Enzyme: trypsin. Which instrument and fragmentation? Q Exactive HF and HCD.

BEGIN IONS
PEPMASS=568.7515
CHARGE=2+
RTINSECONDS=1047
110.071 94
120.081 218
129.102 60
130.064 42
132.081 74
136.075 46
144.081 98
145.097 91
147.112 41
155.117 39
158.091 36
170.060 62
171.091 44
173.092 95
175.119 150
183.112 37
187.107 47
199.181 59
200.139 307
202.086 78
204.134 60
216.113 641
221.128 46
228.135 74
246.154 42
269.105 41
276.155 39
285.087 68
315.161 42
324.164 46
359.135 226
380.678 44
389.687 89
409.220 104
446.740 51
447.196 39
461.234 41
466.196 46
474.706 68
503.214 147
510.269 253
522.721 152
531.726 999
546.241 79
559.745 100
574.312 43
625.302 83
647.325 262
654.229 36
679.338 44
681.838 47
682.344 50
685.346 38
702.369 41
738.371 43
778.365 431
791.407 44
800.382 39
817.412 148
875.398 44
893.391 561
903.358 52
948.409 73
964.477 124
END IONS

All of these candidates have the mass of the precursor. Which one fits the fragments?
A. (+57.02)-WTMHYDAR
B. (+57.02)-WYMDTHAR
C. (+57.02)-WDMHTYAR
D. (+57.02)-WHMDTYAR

Pick C, (+57.02)-WDMHTYAR.

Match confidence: very likely, 85%
Peak identities: imm H 110.07 | imm Y 136.08 | y1-17 158.09 | y1 175.12 | a1 216.11 | y2 246.15 | int. MH 269.11 | y5-18^2 315.16 | y5^2 324.16 | b2 359.14 | y6-18^2 380.68 | y6^2 389.69 | y3 409.22 | y7^2 447.20 | y4 510.27 | prec-18^2 559.75 | y5 647.33 | y6 778.37 | y7 893.39